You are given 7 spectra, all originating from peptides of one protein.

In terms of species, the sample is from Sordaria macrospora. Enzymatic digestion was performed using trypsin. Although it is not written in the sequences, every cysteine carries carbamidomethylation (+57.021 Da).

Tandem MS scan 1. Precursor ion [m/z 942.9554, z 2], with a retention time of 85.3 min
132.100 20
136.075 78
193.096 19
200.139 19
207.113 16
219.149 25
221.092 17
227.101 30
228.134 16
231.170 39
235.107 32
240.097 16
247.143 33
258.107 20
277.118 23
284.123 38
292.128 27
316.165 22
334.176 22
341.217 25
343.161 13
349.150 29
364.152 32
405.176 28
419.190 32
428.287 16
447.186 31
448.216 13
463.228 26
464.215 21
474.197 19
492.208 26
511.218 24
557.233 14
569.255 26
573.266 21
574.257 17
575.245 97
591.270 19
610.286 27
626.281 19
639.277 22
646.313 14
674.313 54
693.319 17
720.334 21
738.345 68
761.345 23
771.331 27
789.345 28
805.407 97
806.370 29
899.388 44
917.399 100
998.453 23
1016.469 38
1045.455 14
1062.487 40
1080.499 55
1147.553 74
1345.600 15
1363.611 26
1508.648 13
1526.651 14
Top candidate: VFSFEQPSGTPEGYQVL [99%]
Interpreted peaks: 132.100 (y1); 136.075 (imm(Y)); 219.149 (a2); 231.170 (y2); 247.143 (b2); 284.123 (PEG internal); 316.165 (b3-18); 334.176 (b3); 341.217 (y3-18); 343.161 (PSGT internal); 349.150 (GYQ internal); 364.152 (SFE internal); 405.176 (FEQ internal); 447.186 (PEGY internal); 448.216 (GYQV internal); 463.228 (b4-18); 492.208 (SFEQ internal); 511.218 (FSFE internal); 569.255 (PSGTPE internal); 575.245 (PEGYQ internal); 610.286 (b5); 674.313 (PEGYQV internal); 720.334 (b6-18); 738.345 (b6); 805.407 (y7); 1062.487 (b10-18); 1080.499 (b10); 1147.553 (y11); 1345.600 (b13-18); 1363.611 (b13)

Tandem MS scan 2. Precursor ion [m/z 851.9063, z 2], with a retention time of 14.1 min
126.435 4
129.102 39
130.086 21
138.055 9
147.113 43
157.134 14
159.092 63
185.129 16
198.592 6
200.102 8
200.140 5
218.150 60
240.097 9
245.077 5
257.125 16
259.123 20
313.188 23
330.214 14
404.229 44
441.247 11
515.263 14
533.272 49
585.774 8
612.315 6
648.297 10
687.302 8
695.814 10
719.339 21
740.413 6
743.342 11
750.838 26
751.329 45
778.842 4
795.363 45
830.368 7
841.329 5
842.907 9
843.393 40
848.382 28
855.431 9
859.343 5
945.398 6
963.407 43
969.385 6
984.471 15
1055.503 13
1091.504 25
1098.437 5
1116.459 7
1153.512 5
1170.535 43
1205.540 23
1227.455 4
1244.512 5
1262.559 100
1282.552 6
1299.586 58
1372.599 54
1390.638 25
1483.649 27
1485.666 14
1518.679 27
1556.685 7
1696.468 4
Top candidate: LAQQGNKDEADEWAK [99%]
Interpreted peaks: 129.102 (y1-18); 130.086 (y1-17); 147.113 (y1); 157.134 (a2); 159.092 (imm(W)); 185.129 (b2); 200.102 (AQ internal); 200.140 (y2-18); 218.150 (y2); 245.077 (DE internal); 257.125 (QQ internal); 313.188 (b3); 404.229 (y3); 441.247 (b4); 515.263 (y4-18); 533.272 (y4); 585.774 (b11^2); 612.315 (b6); 648.297 (y5); 687.302 (y12-17^2); 695.814 (y12^2); 719.339 (y6); 740.413 (b7); 743.342 (b13^2); 750.838 (y13-18^2); 751.329 (y13-17^2); 778.842 (b14^2); 795.363 (y14^2); 830.368 (y7-18); 842.907 (prec-18^2); 843.393 (prec-17^2); 848.382 (y7); 855.431 (b8); 945.398 (y8-18); 963.407 (y8); 984.471 (b9); 1055.503 (b10); 1091.504 (y9); 1153.512 (b11-17); 1170.535 (b11); 1205.540 (y10); 1262.559 (y11); 1282.552 (b12-17); 1299.586 (b12); 1372.599 (y12-18); 1390.638 (y12); 1485.666 (b13); 1518.679 (y13); 1556.685 (b14)

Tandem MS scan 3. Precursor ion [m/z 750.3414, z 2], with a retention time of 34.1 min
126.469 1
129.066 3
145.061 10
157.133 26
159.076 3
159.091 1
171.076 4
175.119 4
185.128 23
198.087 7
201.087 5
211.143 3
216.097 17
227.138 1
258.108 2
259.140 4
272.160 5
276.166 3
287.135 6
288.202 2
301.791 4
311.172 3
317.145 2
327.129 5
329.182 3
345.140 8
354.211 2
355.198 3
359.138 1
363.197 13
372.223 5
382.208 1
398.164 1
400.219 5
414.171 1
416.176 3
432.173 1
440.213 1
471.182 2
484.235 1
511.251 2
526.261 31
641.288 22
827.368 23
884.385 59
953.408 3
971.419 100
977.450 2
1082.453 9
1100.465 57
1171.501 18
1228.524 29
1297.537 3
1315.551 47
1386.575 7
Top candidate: LASGAESGWDYSTR [99%]
Interpreted peaks: 129.066 (GA internal); 145.061 (SG internal); 157.133 (a2); 159.076 (AS internal); 159.091 (imm(W)); 175.119 (y1); 185.128 (b2); 198.087 (ASG-18 internal); 201.087 (AE internal); 216.097 (ASG internal); 258.108 (GAE internal); 259.140 (y2-17); 272.160 (b3); 276.166 (y2); 287.135 (ASGA internal); 311.172 (b4-18); 329.182 (b4); 345.140 (SGAE internal); 363.197 (y3); 372.223 (a5); 382.208 (b5-18); 400.219 (b5); 511.251 (b6-18); 526.261 (y4); 641.288 (y5); 827.368 (y6); 884.385 (y7); 953.408 (y8-18); 971.419 (y8); 1082.453 (y9-18); 1100.465 (y9); 1171.501 (y10); 1228.524 (y11); 1297.537 (y12-18); 1315.551 (y12)

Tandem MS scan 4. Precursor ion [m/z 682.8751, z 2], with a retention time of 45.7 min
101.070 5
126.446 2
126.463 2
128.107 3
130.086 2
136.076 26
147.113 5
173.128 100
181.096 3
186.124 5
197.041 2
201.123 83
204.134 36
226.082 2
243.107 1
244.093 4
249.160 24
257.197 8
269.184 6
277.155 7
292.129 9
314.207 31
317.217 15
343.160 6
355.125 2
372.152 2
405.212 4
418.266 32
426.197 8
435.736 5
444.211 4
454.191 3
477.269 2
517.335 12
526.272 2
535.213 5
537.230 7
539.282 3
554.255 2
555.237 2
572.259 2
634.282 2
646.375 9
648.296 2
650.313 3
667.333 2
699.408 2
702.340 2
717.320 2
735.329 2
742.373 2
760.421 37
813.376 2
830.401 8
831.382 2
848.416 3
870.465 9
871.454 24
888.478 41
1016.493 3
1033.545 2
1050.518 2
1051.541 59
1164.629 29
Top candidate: SILYQNEVTIGK [99%]
Interpreted peaks: 101.070 (imm(Q)); 130.086 (y1-17); 136.076 (imm(Y)); 147.113 (y1); 173.128 (a2); 186.124 (y2-18); 201.123 (b2); 204.134 (y2); 226.082 (NE-18 internal); 243.107 (QN internal); 244.093 (NE internal); 249.160 (LY-28 internal); 277.155 (LY internal); 292.129 (YQ internal); 314.207 (b3); 317.217 (y3); 343.160 (NEV internal); 372.152 (QNE internal); 405.212 (LYQ internal); 418.266 (y4); 435.736 (y8-18^2); 444.211 (NEVT internal); 477.269 (b4); 517.335 (y5); 526.272 (y9^2); 535.213 (YQNE internal); 646.375 (y6); 702.340 (b6-17); 760.421 (y7); 830.401 (b7-18); 831.382 (b7-17); 848.416 (b7); 870.465 (y8-18); 871.454 (y8-17); 888.478 (y8); 1051.541 (y9); 1164.629 (y10)

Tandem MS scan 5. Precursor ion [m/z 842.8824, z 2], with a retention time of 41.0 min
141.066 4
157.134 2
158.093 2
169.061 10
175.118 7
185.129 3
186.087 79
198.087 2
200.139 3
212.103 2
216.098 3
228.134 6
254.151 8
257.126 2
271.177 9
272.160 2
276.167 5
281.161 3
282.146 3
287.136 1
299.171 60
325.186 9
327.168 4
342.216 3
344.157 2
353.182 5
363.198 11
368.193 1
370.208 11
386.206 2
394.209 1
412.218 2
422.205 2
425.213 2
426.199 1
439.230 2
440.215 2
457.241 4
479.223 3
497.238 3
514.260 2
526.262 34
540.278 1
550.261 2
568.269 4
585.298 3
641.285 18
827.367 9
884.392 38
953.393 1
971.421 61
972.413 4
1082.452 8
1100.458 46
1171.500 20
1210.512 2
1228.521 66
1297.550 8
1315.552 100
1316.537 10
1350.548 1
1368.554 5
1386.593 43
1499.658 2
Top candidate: ANLASGAESGWDYSTR [98%]
Interpreted peaks: 157.134 (LA-28 internal); 158.093 (a2); 169.061 (b2-17); 175.118 (y1); 185.129 (LA internal); 186.087 (b2); 198.087 (ASG-18 internal); 200.139 (NL-28 internal); 216.098 (ASG internal); 228.134 (NL internal); 254.151 (LAS-18 internal); 271.177 (a3); 272.160 (LAS internal); 276.167 (y2); 281.161 (b3-18); 282.146 (b3-17); 287.136 (ASGA internal); 299.171 (b3); 342.216 (a4); 353.182 (b4-17); 363.198 (y3); 370.208 (b4); 439.230 (b5-18); 440.215 (b5-17); 457.241 (b5); 497.238 (b6-17); 514.260 (b6); 526.262 (y4); 568.269 (b7-17); 585.298 (b7); 641.285 (y5); 827.367 (y6); 884.392 (y7); 971.421 (y8); 1082.452 (y9-18); 1100.458 (y9); 1171.500 (y10); 1210.512 (y11-18); 1228.521 (y11); 1297.550 (y12-18); 1315.552 (y12); 1386.593 (y13)

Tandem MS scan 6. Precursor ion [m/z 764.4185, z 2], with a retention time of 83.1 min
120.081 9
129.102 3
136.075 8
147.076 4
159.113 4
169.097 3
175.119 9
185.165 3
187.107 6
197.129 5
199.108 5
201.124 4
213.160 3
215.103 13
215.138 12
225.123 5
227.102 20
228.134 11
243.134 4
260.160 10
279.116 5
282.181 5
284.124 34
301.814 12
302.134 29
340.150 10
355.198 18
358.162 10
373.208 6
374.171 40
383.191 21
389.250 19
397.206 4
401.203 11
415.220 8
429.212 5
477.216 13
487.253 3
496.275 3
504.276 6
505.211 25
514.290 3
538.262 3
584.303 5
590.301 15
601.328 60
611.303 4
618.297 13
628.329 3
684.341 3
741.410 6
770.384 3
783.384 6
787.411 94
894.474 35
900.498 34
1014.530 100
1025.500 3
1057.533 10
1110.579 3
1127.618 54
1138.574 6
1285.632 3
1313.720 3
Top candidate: VDSVINIWPDLTR [90%]
Interpreted peaks: 175.119 (y1); 185.165 (VI-28 internal); 187.107 (a2); 197.129 (LT-18 internal); 213.160 (VI internal); 215.103 (b2); 215.138 (LT internal); 228.134 (IN internal); 284.124 (b3-18); 302.134 (b3); 373.208 (a4); 383.191 (b4-18); 389.250 (y3); 401.203 (b4); 415.220 (DSVI internal); 487.253 (y4-17); 496.275 (b5-18); 504.276 (y4); 514.290 (b5); 584.303 (y5-17); 601.328 (y5); 611.303 (b6-17); 628.329 (b6); 741.410 (b7); 770.384 (y6-17); 787.411 (y6); 900.498 (y7); 1014.530 (y8); 1110.579 (y9-17); 1127.618 (y9); 1313.720 (y11)

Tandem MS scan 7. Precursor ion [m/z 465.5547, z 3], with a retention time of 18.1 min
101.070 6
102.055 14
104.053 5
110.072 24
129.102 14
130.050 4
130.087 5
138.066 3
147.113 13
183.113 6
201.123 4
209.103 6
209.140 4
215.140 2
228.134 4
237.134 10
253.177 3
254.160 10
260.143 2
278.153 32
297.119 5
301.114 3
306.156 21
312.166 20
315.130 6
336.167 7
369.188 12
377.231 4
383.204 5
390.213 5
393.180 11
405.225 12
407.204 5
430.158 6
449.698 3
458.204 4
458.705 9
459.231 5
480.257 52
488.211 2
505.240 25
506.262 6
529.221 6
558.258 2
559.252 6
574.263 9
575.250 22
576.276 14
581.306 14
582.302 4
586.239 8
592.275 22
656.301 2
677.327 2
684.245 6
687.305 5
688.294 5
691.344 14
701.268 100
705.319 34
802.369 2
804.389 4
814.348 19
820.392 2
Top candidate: RPDCGDITPAHVG [99%]
Interpreted peaks: 110.072 (imm(H)); 209.103 (AH internal); 215.140 (IT internal); 237.134 (b2-17); 254.160 (b2); 306.156 (PAH internal); 312.166 (y3); 369.188 (b3); 383.204 (y4); 405.225 (PAHV internal); 407.204 (TPAH internal); 458.204 (b8^2); 480.257 (y5); 529.221 (b4); 581.306 (y6); 586.239 (b5); 684.245 (b6-17); 701.268 (b6); 814.348 (b7)

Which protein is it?
Trehalase (SMACR_00220, A0A8S9A3Y8).

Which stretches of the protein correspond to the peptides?
VDSVINIWPDLTR (130-142), ANLASGAESGWDYSTR (331-346), LASGAESGWDYSTR (333-346), SILYQNEVTIGK (377-388), LAQQGNKDEADEWAK (390-404), VFSFEQPSGTPEGYQVL (445-461), RPDCGDITPAHVG (636-648).

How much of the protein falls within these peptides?
Coverage by residue: 86 of 686 (13%).